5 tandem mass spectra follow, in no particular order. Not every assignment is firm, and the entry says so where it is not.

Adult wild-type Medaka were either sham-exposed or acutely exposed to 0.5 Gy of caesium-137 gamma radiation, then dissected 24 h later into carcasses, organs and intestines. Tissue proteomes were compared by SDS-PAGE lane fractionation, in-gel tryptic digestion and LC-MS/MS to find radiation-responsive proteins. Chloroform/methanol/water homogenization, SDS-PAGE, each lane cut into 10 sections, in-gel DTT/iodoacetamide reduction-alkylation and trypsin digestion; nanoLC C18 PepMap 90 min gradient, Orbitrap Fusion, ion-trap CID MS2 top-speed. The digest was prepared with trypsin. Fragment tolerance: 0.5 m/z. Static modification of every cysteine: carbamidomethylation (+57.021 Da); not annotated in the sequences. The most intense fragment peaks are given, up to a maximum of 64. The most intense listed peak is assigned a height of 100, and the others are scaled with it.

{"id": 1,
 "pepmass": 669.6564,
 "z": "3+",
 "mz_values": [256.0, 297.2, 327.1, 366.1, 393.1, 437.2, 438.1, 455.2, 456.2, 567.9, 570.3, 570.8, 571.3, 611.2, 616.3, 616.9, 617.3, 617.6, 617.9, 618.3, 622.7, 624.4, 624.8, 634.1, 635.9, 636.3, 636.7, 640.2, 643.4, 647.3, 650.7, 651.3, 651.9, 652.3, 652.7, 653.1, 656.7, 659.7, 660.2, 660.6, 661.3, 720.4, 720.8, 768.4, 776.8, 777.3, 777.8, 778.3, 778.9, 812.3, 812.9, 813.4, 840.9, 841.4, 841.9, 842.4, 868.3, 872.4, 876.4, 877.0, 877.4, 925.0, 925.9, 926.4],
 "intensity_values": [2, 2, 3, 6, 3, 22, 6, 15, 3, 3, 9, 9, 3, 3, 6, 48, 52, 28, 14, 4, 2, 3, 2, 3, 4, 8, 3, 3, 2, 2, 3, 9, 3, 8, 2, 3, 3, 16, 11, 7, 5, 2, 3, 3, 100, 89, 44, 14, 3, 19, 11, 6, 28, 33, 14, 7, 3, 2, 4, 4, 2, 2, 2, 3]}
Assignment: TGPAGAP(+15.99)GQDGRP(+15.99)GPP(+15.99)GSVGAR
Est. probability: 30%
Competing matches: none
Fragment matches:
776.8	y16++
617.3	y20+++ or b14-H2O++
841.4	y18++
437.2	b6-H2O
812.3	y17++
455.2	b6
570.8	y12++
636.3	y21+++
438.1	b6-H2O M+1
876.4	y19++
327.1	b4
456.2	b6 M+1
868.3	b10
926.4	y10
720.4	y15++
925.0	y20++
256.0	b3

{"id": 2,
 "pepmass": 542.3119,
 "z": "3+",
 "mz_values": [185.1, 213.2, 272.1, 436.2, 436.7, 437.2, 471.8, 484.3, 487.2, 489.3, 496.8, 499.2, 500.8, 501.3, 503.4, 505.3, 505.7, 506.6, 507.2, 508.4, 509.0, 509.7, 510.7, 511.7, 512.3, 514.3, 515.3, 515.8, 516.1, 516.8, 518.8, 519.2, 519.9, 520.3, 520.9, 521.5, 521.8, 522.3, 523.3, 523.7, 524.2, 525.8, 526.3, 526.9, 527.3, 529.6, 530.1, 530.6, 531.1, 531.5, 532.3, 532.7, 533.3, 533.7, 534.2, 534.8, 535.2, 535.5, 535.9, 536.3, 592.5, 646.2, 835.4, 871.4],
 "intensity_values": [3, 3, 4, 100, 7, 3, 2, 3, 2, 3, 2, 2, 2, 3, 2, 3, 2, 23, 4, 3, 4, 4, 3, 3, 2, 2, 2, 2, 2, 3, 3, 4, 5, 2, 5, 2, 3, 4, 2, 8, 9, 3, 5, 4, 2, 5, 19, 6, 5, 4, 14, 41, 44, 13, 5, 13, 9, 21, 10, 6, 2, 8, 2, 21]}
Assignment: not identified

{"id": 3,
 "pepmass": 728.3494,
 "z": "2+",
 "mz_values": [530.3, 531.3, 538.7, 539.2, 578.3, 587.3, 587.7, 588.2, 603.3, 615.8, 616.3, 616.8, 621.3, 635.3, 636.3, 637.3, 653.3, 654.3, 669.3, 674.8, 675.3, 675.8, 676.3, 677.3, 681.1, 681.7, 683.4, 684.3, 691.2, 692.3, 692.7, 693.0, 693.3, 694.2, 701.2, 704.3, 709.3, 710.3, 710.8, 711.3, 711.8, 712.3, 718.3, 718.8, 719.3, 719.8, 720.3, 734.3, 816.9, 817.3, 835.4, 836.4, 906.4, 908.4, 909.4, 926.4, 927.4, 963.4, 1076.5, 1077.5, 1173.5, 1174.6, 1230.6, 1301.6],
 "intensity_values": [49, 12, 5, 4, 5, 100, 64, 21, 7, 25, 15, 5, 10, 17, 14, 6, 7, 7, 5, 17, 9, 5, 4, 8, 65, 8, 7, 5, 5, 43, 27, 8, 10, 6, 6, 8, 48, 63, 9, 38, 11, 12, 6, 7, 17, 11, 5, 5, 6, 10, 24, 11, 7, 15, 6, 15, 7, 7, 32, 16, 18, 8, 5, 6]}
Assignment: GPAGPP(+15.99)GATGFP(+15.99)GGAGR
Est. probability: 75%
Competing matches: none
Fragment matches:
587.3	y13++
530.3	y6
1076.5	y12
615.8	y14++
835.4	y9
1173.5	y13
719.3	prec-H2O++
1077.5	y12 M+1
926.4	b11
908.4	b11-H2O
531.3	y6 M+1
836.4	y9 M+1
621.3	b8
677.3	y7
1174.6	y13 M+1
704.3	b9-H2O
906.4	y10
963.4	y11
927.4	b11 M+1
603.3	b8-H2O
909.4	b11-H2O M+1
1301.6	y15
734.3	y8
538.7	y12++
1230.6	y14

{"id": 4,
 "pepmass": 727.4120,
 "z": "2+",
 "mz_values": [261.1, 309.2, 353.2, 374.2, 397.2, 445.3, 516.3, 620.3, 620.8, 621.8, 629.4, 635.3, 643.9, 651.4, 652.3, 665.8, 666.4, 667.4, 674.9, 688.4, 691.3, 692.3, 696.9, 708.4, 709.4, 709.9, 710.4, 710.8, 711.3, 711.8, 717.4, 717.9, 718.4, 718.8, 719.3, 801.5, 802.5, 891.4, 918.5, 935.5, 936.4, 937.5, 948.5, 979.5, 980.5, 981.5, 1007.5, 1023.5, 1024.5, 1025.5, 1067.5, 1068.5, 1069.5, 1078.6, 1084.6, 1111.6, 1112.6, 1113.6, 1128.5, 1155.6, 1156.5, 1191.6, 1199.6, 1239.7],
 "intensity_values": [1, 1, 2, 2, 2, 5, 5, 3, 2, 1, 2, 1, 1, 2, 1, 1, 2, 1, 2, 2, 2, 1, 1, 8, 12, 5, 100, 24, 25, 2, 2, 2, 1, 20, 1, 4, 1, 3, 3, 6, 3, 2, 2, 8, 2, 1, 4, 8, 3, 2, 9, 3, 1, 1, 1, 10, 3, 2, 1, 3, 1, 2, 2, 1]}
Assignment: VIQYFATIAALGGK picked at isotope +2
Est. probability: 90%
Competing matches: none
Explained intensity: 16%
Fragment matches:
1111.6	y11
979.5	a9
516.3	y6
445.3	y5
801.5	y9
1007.5	b9
1112.6	y11 M+1
918.5	b8-H2O
620.3	y12++
651.4	b5
948.5	y10
717.4	prec-H2O++
802.5	y9 M+1

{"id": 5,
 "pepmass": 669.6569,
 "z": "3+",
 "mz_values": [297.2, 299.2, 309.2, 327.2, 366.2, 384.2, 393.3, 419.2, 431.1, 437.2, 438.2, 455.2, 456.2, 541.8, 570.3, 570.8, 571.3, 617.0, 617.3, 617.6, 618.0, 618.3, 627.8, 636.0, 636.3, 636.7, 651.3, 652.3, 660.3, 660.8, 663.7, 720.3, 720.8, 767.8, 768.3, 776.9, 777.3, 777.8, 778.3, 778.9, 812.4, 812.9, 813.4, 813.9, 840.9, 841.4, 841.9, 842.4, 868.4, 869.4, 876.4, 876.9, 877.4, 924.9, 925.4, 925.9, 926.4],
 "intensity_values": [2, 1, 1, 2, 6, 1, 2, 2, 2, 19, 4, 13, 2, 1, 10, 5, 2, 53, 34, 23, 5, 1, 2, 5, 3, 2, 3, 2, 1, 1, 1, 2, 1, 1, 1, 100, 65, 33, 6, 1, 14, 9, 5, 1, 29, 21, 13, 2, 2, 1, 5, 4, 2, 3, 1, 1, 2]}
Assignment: TGPAGAP(+15.99)GQDGRP(+15.99)GPP(+15.99)GSVGAR
Est. probability: 65%
Competing matches: none
Fragment matches:
776.9	y16++
617.0	y20+++
840.9	y18++
437.2	b6-H2O
812.4	y17++
455.2	b6
570.3	y12++
366.2	b5-H2O
876.4	y19++
438.2	b6-H2O M+1
924.9	y20++
868.4	b10
456.2	b6 M+1
327.2	b4
869.4	b10 M+1